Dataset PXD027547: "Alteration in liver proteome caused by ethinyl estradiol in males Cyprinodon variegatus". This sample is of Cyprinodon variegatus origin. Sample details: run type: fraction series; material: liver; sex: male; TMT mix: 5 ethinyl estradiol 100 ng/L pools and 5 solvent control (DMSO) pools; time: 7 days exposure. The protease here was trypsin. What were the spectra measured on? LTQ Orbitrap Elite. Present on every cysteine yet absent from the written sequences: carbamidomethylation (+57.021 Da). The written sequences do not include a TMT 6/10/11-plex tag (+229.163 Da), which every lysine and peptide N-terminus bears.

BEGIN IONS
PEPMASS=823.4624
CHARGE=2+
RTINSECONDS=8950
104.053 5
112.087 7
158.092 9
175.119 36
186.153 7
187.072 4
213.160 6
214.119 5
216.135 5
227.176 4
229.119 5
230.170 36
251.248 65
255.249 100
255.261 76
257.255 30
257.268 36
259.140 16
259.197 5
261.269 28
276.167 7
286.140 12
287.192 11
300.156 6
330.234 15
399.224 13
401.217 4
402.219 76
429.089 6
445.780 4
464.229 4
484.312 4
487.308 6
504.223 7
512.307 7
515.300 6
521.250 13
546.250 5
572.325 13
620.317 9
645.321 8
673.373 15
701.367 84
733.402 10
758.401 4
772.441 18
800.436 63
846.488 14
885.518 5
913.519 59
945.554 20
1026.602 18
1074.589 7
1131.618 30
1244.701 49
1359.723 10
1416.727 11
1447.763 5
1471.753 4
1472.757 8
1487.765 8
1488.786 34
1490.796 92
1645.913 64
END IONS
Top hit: GDIGEVLLVGGMTR (99%)
PTMs: only the fixed ones
Formula: C68[13C]4H125N18[15N]O22S
Theoretical neutral mass: 1644.9072 Da
Precursor error: +1.9 ppm
Backbone bonds with an ion: 12 of 13
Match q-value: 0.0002
Measured neutral mass: 1644.910 Da
Residues the ladder does not order: G11-M12
Marked peaks:
175.119  y(1)
276.167  y(2)
464.229  y(4)
521.250  y(5)
620.317  y(6)
733.402  y(7)
846.488  y(8)
945.554  y(9)
1074.589  y(10)
1131.618  y(11)
1244.701  y(12)
1359.723  y(13)
287.192  b(1)
402.219  b(2)
515.300  b(3)
572.325  b(4)
701.367  b(5)
800.436  b(6)
913.519  b(7)
1026.602  b(8)
158.092  y(1)-17
259.140  y(2)-17
504.223  y(5)-17
259.197  a(1)
487.308  a(3)
673.373  a(5)
772.441  a(6)
885.518  a(7)
1645.913  prec
187.072  internal GE
213.160  internal VL
214.119  internal VGG
227.176  internal LL
229.119  internal DI
286.140  internal DIG
300.156  internal IGE
399.224  internal IGEV
104.053  immonium M
112.087  immonium R-17
230.170  intact tag